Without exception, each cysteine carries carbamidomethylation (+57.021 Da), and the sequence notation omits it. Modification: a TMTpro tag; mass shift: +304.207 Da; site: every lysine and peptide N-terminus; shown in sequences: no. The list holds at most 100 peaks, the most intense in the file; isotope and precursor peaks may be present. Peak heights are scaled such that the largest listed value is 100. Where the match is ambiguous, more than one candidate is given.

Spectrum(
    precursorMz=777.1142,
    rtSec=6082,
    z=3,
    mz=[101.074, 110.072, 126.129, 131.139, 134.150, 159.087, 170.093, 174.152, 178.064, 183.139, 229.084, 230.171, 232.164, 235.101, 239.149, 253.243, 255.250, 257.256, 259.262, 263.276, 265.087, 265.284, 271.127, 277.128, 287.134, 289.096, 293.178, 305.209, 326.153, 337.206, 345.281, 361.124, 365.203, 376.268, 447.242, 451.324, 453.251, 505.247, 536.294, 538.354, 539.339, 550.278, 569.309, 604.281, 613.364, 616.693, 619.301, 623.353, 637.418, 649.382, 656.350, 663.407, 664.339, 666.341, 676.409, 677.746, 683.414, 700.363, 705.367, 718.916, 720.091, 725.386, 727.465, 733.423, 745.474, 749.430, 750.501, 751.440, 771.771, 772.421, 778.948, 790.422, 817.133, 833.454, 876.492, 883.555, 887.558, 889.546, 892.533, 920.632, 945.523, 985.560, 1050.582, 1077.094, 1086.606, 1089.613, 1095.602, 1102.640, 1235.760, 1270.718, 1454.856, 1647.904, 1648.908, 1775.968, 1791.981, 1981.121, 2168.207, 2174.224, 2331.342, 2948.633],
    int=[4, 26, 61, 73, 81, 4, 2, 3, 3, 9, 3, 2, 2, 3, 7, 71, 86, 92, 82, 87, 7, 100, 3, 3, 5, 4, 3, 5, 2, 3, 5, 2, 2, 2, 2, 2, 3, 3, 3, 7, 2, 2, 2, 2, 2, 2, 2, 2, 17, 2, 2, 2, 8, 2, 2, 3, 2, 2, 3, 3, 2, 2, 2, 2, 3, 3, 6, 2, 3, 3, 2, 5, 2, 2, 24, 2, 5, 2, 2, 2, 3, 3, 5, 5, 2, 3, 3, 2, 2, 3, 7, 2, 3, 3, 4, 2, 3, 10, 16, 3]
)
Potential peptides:
1) ACQLVPLNQNHLVSK	0.90
Modifications: only the fixed ones
Monoisotopic mass: 2328.3233 Da
Cleavages seen: 7 of 14
Protein: HEAT repeat-containing protein 6 (Heatr6, A0A8C2L8E4)
Matched peaks: reporter ion = 134.150, reporter ion = 131.139, reporter ion = 126.129, Imm-H = 110.072, b_5 = 876.492, y_3 = 637.418, b_3 = 664.339, y_2 = 538.354, y_4 = 750.501, y_5 = 887.558, b_11(2+) = 790.422, b_13 = 1791.981, y_10-NH3(2+) = 718.916, y_1 = 451.324

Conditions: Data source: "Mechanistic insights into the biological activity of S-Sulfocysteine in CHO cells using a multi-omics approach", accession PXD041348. The sample comes from Cricetulus griseus. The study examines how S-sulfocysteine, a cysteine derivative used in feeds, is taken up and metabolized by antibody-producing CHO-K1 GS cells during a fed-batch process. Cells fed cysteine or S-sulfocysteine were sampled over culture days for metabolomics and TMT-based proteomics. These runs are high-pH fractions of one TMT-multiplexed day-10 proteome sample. Sample conditions: run type: fraction series; strain: CHO-K1 GS; material: cells; extract: tryptic peptides, high pH reversed-phase fraction; fraction: fraction 4. Cleaved with trypsin. Instrument for these spectra: timsTOF Pro.